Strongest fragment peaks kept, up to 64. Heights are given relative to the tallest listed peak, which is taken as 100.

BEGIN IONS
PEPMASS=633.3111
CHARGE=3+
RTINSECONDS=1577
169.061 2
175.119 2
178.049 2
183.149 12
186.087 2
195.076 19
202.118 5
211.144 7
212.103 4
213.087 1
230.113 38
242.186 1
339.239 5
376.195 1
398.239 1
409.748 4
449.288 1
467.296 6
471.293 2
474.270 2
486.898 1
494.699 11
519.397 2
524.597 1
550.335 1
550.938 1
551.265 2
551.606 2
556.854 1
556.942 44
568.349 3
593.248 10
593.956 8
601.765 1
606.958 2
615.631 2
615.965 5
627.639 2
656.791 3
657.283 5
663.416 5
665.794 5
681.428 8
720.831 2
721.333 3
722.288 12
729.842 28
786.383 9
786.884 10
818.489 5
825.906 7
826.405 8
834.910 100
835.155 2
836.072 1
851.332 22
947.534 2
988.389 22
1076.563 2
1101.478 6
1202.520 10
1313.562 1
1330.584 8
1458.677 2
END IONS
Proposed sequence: TQPLKQTIHEEGC[+57.0215]NSR (confident, 99%)
PTMs: carbamidomethylation on C13
Calculated monoisotopic mass: 1896.9112 Da
Precursor mass error: +0.1 ppm
Explained intensity: 85%
Bond coverage: 12 of 15
Organism: Mus musculus
Ion assignments: y1 (175.119), int. PL-CO (183.149), a2 (202.118), int. PL (211.144), b2-H2O (212.103), b2-NH3 (213.087), b2 (230.113), int. LK (242.186), int. PLK (339.239), y3 (376.195), int. QPLK (467.296), int. LKQT (471.293), y8²⁺ (494.699), b5-H2O (550.335), y14³⁺ (556.942), b5 (568.349), y5 (593.248), y10²⁺ (601.765), parent-NH3³⁺ (627.639), y11-H2O²⁺ (656.791), y11-NH3²⁺ (657.283), y11²⁺ (665.794), int. PLKQTI (681.428), y12-H2O²⁺ (720.831), y12-NH3²⁺ (721.333), y6 (722.288), y12²⁺ (729.842), y13²⁺ (786.383), y13²⁺ M+1 (786.884), y14-H2O²⁺ (825.906), y14-NH3²⁺ (826.405), y14²⁺ (834.910), y7 (851.332), y8 (988.389), y9 (1101.478), y10 (1202.520), y11-NH3 (1313.562), y11 (1330.584), y12 (1458.677)

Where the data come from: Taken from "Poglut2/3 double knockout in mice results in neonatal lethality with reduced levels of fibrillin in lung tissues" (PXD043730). The sample derives from Mus musculus. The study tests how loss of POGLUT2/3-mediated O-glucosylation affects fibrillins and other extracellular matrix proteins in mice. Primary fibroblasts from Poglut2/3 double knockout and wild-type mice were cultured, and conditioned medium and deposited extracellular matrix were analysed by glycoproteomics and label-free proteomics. Cleavage enzyme: trypsin. Data were collected with HCD fragmentation on Q Exactive.